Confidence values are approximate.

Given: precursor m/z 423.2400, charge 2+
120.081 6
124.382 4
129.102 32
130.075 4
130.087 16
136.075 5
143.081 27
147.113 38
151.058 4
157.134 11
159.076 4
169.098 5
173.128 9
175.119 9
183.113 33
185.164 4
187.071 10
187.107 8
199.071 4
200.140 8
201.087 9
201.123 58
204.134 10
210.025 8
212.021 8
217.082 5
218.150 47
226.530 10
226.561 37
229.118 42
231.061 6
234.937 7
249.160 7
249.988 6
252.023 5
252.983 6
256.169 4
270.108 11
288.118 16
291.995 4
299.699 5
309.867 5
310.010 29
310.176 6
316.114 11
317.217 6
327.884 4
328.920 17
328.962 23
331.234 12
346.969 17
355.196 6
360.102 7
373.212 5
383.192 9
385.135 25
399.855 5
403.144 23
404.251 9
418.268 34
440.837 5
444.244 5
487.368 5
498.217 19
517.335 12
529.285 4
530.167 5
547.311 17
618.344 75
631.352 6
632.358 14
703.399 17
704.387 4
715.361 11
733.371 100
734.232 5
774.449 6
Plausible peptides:
#1 AAADISLGK | 90%
PTMs: none
Formula: C36H64N10O13
Error: +0.0 ppm
Neutral mass: 844.465 Da
Stretches of unproven order: none
Annotated peaks:
m/z 147.113: y1
m/z 129.102: y1-H2O
m/z 143.081: b2
m/z 703.399: y7
m/z 130.087: y1-NH3
m/z 632.358: y6
m/z 517.335: y5
m/z 204.134: y2
m/z 404.251: y4
m/z 187.107: y2-NH3
m/z 317.217: y3
Probable second peptide in the scan: LDAESIAK [z=2] - y2 218.150, b2 229.118, y3 331.234, y4 418.268, y5 547.311, y6 618.344, y7 733.371

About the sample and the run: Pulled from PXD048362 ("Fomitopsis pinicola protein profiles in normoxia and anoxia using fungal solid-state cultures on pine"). The sample was sourced from Fomitopsis pinicola. Proteins were subjected to digestion with trypsin. What were the spectra measured on? Orbitrap Exploris 480.